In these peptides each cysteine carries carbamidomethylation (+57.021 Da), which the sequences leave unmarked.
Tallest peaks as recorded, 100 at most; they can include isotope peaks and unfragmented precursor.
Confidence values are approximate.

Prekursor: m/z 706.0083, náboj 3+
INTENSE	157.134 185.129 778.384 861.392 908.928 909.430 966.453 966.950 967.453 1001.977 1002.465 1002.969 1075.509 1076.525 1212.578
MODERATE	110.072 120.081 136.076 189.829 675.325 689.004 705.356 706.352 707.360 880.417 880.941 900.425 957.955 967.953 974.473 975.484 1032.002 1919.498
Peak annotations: 861.392 -> y6; 974.473 -> y7; 1075.509 -> y8; 1212.578 -> y9; 778.384 -> y12++; 880.417 -> y14++; 908.928 -> y15++; 966.453 -> y16++; 1001.977 -> y17++; 185.129 -> b2; 900.425 -> y15-NH3++; 957.955 -> y16-NH3++; 157.134 -> a2; 110.072 -> imm(H); 120.081 -> imm(F); 909.430 -> y15++ iso1; 966.950 -> y16++ iso1; 967.453 -> y16++ iso2; 967.953 -> y16++ iso3
Potential peptides: {"IADGGFTELHTLWQNEER": "firm"}
PTMs: none; Molecular formula: C93H138N26O31; Calculated mass: 2115.0021 Da; Backbone bonds with an ion: 9 of 17; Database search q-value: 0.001; Neutral mass: 2115.003 Da; Cleavage: one end was not made by the enzyme; Residues whose order the peaks leave open: G5-F6, T7-L9, W13-R18

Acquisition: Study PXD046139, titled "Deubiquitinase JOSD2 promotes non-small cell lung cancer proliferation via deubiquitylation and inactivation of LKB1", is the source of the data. Organism of origin: Homo sapiens. Sample conditions: material: cell lysate affinity pull-down. Cleaved with trypsin. Setup: Q Exactive Plus, HCD.